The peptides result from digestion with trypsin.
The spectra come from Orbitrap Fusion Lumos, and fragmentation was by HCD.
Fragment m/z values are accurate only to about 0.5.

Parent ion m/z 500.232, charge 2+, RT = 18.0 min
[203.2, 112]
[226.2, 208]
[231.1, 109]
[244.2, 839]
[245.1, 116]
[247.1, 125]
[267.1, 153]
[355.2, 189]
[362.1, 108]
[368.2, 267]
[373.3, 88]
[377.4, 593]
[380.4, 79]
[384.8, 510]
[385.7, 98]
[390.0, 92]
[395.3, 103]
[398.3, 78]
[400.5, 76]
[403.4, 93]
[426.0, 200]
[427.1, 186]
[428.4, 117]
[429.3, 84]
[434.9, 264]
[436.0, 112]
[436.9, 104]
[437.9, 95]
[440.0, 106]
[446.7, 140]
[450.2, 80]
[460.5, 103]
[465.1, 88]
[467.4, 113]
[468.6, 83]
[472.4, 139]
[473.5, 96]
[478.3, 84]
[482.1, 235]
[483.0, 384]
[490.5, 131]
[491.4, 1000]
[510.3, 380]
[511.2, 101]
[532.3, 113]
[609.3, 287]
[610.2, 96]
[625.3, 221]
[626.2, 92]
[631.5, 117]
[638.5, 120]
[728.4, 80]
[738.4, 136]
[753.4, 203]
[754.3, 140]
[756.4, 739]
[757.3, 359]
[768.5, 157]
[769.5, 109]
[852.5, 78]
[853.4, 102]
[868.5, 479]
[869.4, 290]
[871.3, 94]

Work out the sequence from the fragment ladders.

A neutral mass of 998.449 Da follows from the precursor at m/z 500.232 with charge 2+.

y-ion series, C-terminus onward, starting at 19.018 (water plus a proton):
y2 244.2: +225.2 = a gap that could be K/Q + P
y3 373.3: +129.1 = E
y4 510.3: +137.0 = H
y5 638.5: +128.2 = K/Q
y6 753.4: +114.9 = D
y7 868.5: +115.1 = D
From the last y ion to the intact peptide (MH+): 131.0 = M

The b-ion series, read from the N-terminus, with a start of 1.007 (one proton):
b2 247.1: +246.1 = a gap that could be D + M, or F + V, or M(+15.99) + V
b3 362.1: +115.0 = D
b(n) 756.4: +394.3 = a stretch that the mass alone does not identify
b(n) 853.4: +97.0 = P
From the final b ion to the whole peptide (MH+ minus water): 128.0 = K/Q

MDDKHEPK, calculated mass 998.449 Da, is the peptide that was matched. Telling K from Q takes more than these masses.

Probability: 99%
Peak identities: y_2+ = 244.2, y_3+ = 373.3, y_4+ = 510.3, y_5+ = 638.5, y_6+ = 753.4, y_6++ = 377.4, y_7+ = 868.5, y_7++ = 434.9, b_2+ = 247.1, b_3+ = 362.1, b_6+ = 756.4, b_7+ = 853.4, y_2-H2O+ = 226.2, b_5-H2O+ = 609.3, b_6-H2O+ = 738.4, a_6+ = 728.4, p-H2O++ = 491.4, y_4+ isotope = 511.2, b_6+ isotope = 757.3, y_7+ isotope = 869.4